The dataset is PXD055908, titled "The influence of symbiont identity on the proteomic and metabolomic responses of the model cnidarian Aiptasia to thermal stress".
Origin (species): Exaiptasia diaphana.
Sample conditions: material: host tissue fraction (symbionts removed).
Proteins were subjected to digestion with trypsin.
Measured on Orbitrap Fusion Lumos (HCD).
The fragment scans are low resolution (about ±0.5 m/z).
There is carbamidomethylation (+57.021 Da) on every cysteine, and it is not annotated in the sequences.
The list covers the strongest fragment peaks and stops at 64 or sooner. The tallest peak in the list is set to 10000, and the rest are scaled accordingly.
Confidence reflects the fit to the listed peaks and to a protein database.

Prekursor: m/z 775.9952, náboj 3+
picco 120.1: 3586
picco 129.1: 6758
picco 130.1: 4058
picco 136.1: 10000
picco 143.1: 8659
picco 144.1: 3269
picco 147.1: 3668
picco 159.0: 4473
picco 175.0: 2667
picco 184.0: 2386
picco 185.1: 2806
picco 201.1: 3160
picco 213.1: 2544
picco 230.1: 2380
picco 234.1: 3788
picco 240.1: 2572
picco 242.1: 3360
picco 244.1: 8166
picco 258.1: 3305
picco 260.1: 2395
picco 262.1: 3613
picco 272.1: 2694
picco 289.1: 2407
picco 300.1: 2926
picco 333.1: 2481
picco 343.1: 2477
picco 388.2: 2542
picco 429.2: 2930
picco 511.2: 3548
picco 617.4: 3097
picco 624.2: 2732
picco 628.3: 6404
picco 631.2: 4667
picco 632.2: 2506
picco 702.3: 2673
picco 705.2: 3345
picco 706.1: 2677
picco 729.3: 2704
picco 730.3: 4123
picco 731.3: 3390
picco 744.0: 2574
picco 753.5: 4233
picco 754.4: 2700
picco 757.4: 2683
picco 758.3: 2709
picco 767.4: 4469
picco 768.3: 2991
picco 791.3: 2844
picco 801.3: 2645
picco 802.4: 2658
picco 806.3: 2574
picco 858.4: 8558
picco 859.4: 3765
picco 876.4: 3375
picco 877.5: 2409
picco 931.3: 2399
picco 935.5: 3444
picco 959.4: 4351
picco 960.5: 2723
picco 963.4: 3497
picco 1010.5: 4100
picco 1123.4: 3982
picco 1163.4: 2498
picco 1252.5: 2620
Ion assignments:
m/z 120.1: imm. F
m/z 129.1: y1-H2O
m/z 136.1: imm. Y
m/z 147.1: y1
m/z 234.1: a2
m/z 244.1: y2
m/z 262.1: b2
m/z 333.1: b3
m/z 343.1: y3
m/z 631.2: y5
m/z 632.2: y5 iso1
m/z 730.3: y6
m/z 801.3: y7
m/z 858.4: y8
m/z 859.4: y8 iso1
m/z 931.3: b7
m/z 959.4: y9
m/z 960.5: y9 iso1
Best candidate: NFACDCYGTDYTGAVCQVPK (99%)
Modified residues: only the fixed ones; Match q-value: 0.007; Source protein: Neurexin-4 (A0A913WRN9); Order not shown by the fragments: N1-F2, C4-Y7, G8-Y11, C16-Q17